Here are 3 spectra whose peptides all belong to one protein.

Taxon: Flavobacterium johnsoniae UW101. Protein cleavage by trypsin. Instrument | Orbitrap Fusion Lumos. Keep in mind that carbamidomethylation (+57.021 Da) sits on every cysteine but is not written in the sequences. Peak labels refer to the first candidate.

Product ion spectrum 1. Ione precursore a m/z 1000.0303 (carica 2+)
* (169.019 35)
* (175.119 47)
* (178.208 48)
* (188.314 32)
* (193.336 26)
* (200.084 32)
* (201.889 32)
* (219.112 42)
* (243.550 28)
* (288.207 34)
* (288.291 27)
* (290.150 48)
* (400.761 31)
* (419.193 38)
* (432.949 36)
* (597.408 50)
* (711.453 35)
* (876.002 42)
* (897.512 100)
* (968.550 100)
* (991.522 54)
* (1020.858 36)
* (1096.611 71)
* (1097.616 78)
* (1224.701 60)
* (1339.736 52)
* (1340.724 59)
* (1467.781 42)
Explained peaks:
175.119 y1 +R
288.207 y2 +I
597.408 y5 +PVL
711.453 y6 +N
897.512 y8 +GE
968.550 y9 +A
1096.611 y10 +Q
1224.701 y11 +K
1339.736 y12 +D
1467.781 y13 +Q
219.112 b2 +FA
290.150 b3 +A
419.193 b4 +E
991.522 prec-17^2+
1097.616 y10 iso1
Best candidate: FAAELQDKQAGENPVLIR
Match probability: 99%

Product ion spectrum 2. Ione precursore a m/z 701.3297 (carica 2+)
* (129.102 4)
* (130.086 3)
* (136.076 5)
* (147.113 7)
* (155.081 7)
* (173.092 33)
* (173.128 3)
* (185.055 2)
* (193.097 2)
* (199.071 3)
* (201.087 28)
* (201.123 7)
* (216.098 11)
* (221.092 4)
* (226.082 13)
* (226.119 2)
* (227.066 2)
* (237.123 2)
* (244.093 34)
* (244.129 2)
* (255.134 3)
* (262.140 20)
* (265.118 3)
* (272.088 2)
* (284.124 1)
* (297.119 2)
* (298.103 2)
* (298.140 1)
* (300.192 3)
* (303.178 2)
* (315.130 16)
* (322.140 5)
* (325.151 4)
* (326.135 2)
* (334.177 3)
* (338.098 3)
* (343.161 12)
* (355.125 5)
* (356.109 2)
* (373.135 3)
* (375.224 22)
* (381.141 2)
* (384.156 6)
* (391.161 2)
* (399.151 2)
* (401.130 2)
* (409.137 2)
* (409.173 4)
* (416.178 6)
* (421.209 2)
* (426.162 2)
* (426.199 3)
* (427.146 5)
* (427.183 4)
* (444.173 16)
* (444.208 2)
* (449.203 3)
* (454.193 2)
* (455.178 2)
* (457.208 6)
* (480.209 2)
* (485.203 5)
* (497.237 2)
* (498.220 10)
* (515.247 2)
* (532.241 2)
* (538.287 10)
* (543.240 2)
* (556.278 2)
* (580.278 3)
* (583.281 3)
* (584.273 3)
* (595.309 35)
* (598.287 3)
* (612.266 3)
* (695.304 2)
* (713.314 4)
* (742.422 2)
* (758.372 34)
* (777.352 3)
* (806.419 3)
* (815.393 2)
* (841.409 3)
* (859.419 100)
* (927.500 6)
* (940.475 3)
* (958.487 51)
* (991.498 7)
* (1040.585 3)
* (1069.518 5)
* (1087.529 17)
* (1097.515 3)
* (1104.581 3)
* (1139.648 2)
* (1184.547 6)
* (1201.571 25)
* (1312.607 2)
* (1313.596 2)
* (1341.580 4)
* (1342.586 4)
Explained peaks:
147.113 y1 +K
262.140 y2 +D
375.224 y3 +L
538.287 y4 +Y
595.309 y5 +G
758.372 y6 +Y
859.419 y7 +T
958.487 y8 +V
1087.529 y9 +E
1201.571 y10 +N
201.087 b2 +AE
315.130 b3 +N
444.173 b4 +E
543.240 b5 +V
129.102 y1-18
130.086 y1-17
244.129 y2-18
841.409 y7-18
421.209 y7-18^2+
940.475 y8-18
1069.518 y9-18
1184.547 y10-17
1312.607 y11-18
1313.596 y11-17
297.119 b3-18
298.103 b3-17
426.162 b4-18
427.146 b4-17
173.092 a2
416.178 a4
515.247 a5
173.128 internal VT-28
193.097 internal YG-28
201.123 internal VT
216.098 internal EN-28
221.092 internal YG
226.082 internal EN-18
237.123 internal TY-28
244.093 internal EN
265.118 internal TY
322.140 internal TYG
325.151 internal NEV-18
334.177 internal GYL
343.161 internal NEV
355.125 internal ENE-18
373.135 internal ENE
384.156 internal YGY
444.208 internal NEVT
449.203 internal GYLD
485.203 internal TYGY
497.237 internal YGYL
136.076 immonium Y
Best candidate: AENEVTYGYLDK
Match probability: 99%

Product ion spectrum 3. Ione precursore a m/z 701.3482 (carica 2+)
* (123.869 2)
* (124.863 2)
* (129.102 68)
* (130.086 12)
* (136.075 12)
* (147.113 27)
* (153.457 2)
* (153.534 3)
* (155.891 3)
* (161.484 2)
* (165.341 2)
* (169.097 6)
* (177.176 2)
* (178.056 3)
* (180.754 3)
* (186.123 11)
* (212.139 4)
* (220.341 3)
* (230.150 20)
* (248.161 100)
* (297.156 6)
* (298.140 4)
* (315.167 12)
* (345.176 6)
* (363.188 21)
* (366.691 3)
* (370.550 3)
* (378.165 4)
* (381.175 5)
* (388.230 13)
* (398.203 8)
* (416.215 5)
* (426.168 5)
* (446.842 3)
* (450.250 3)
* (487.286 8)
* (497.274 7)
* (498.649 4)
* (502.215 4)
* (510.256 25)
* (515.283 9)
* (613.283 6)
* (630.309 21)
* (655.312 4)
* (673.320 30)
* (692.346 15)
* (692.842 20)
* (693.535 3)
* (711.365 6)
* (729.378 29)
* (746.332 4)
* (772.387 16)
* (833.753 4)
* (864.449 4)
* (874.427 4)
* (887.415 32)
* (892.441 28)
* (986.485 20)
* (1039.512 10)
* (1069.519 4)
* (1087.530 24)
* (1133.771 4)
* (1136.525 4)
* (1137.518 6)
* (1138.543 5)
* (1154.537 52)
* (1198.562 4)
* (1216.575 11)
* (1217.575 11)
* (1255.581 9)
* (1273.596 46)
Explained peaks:
147.113 y1 +K
248.161 y2 +T
363.188 y3 +D
510.256 y4 +F
673.320 y5 +Y
772.387 y6 +V
887.415 y7 +D
986.485 y8 +V
1087.530 y9 +T
1216.575 y10 +E
1273.596 y11 +G
186.123 b2 +KG
315.167 b3 +E
416.215 b4 +T
515.283 b5 +V
630.309 b6 +D
729.378 b7 +V
892.441 b8 +Y
1039.512 b9 +F
1154.537 b10 +D
1255.581 b11 +T
129.102 y1-18
130.086 y1-17
230.150 y2-18
345.176 y3-18
655.312 y5-18
1069.519 y9-18
1198.562 y10-18
169.097 b2-17
297.156 b3-18
298.140 b3-17
398.203 b4-18
497.274 b5-18
613.283 b6-17
711.365 b7-18
874.427 b8-18
1136.525 b10-18
1137.518 b10-17
487.286 a5
864.449 a8
692.346 prec-18^2+
692.842 prec-17^2+
378.165 internal DVY
426.168 internal YFD
136.075 immonium Y
1217.575 y10 iso1
Best candidate: KGETVDVYFDTK
Match probability: 99%

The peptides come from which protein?
prolyl oligopeptidase (Fjoh_1313, A5FKD2).

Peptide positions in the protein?
KGETVDVYFDTK (27-38), AENEVTYGYLDK (60-71), FAAELQDKQAGENPVLIR (644-661).

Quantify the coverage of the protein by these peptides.
Coverage by residue: 42 of 700 (6%).